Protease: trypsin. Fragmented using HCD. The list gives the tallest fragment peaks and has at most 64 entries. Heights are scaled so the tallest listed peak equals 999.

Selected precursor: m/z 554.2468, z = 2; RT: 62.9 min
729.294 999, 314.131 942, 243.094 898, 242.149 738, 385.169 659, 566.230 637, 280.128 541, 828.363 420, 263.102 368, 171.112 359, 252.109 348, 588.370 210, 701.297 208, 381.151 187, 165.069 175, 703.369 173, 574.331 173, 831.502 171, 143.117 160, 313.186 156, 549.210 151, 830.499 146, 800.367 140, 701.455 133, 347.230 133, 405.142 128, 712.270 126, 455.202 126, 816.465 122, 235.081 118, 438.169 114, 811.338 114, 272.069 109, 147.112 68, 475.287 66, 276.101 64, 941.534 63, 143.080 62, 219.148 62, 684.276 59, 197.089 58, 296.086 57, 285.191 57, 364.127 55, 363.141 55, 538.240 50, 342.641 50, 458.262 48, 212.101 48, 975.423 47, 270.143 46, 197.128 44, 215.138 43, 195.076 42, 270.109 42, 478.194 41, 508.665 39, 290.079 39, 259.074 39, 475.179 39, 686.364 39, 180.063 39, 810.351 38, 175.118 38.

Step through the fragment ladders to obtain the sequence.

Precursor: m/z 554.2468; charge: 2+; neutral mass: 1106.479 Da.

b ions, from the N-terminus, starting at a proton (1.007):
b2 252.109: +251.102 = a gap that could be H + N
b3 381.151: +129.042 = E
b4 438.169: +57.018 = G
b5 566.230: +128.061 = Q
b6 729.294: +163.064 = Y
b7 828.363: +99.069 = V
b8 975.423: +147.060 = F
Going from the last b ion to the whole peptide (MH+ minus water): 114.05 = N

Result: [gap 251.102]EGQYVFN, incomplete where a mass is shown.

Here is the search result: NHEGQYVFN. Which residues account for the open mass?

Gap 251.102 -> NH (251.102)
The whole peptide comes to 1106.478 Da, against 1106.479 measured.

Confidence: secure
Identified fragments:
235.081 → b2-NH3
252.109 → b2
263.102 → y2-NH3
280.128 → y2
363.141 → b3-H2O
364.127 → b3-NH3
381.151 → b3
438.169 → b4
478.194 → int. EGQY
566.230 → b5
701.297 → a6
712.270 → b6-NH3
729.294 → b6
800.367 → a7
810.351 → b7-H2O
811.338 → b7-NH3
828.363 → b7
975.423 → b8
Likely co-fragmented peptide: M[Oxidation]QEILQTVK [z=2] - y1 147.112, b2 276.101, y3 347.230, b3 405.142, y4 475.287, y5 588.370, y6 701.455, y7 830.499